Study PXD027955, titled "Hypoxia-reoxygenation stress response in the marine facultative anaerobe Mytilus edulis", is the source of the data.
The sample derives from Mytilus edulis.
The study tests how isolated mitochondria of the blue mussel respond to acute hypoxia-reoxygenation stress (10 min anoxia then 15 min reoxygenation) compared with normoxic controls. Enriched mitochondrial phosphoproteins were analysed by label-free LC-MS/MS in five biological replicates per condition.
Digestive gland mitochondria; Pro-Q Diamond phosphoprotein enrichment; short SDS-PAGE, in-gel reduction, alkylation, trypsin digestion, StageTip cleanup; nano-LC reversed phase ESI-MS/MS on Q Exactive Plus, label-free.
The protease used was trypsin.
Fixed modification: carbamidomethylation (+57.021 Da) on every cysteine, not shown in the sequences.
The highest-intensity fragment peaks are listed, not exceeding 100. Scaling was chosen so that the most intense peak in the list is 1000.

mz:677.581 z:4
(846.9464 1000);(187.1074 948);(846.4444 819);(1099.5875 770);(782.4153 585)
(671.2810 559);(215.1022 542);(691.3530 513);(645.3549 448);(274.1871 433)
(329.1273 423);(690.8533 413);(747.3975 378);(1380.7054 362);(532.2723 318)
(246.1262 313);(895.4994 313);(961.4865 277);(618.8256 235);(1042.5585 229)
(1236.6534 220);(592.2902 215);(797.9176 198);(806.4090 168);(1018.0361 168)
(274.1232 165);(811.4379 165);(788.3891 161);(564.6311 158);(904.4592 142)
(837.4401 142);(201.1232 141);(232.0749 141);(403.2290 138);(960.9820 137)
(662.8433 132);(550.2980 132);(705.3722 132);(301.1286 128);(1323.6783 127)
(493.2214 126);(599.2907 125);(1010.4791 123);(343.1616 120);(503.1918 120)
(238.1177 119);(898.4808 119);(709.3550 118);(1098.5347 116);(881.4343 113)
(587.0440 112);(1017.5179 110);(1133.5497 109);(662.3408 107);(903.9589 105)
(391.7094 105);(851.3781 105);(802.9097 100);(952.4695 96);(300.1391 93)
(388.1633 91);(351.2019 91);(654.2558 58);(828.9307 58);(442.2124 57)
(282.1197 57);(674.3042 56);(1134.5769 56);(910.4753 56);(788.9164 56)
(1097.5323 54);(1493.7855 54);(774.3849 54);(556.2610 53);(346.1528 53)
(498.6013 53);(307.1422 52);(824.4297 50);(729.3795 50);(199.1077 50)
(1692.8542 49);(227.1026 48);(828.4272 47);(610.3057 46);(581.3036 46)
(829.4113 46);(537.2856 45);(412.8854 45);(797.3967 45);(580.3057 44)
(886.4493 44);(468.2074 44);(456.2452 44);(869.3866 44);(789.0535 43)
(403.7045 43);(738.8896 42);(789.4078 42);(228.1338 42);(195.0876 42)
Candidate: DVMPACLNDPTLGSHGFIHLEEVR (prob. 99%)
Matched intensity: 77%
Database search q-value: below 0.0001
Source protein: EPHX4 (MEDL_55303, A0A8S3ULQ1)
Location: 24-47
Observed mass: 2706.295 Da
Order not shown by the fragments: D1-V2, M3-A5, V23-R24
Annotated peaks: 187.1074 = a2, 195.0876 = HG internal, 199.1077 = PT internal, 215.1022 = b2, 228.1338 = LN internal, 232.0749 = AC internal, 246.1262 = CL-28 internal, 274.1232 = CL internal, 274.1871 = y2, 282.1197 = GSH internal, 300.1391 = MPA internal, 329.1273 = PAC internal, 343.1616 = LND internal, 388.1633 = CLN internal, 391.7094 = y6^2+, 403.2290 = y3, 412.8854 = y10^3+, 442.2124 = PACL internal, 456.2452 = PTLGS internal, 498.6013 = y13^3+, 503.1918 = CLND internal, 532.2723 = y4, 550.2980 = y9^2+, 564.6311 = y15^3+, 618.8256 = y10^2+, 645.3549 = y5, 662.3408 = y11^2+, 662.8433 = y11^2+ iso1, 671.2810 = PACLND internal, 690.8533 = y12^2+, 691.3530 = y12^2+ iso1, 738.8896 = y13-17^2+, 747.3975 = y13^2+, 782.4153 = y6, 788.9164 = y14-18^2+, 789.4078 = y14-17^2+, 797.9176 = y14^2+, 837.4401 = y15-18^2+, 846.4444 = y15^2+, 846.9464 = y15^2+ iso1, 895.4994 = y7, 903.9589 = y16^2+, 904.4592 = y16^2+ iso1, 952.4695 = y17-17^2+, 960.9820 = y17^2+, 961.4865 = y17^2+ iso1, 1017.5179 = y18^2+, 1042.5585 = y8, 1097.5323 = y19^2+, 1099.5875 = y9, 1236.6534 = y10, 1323.6783 = y11, 1380.7054 = y12, 1493.7855 = y13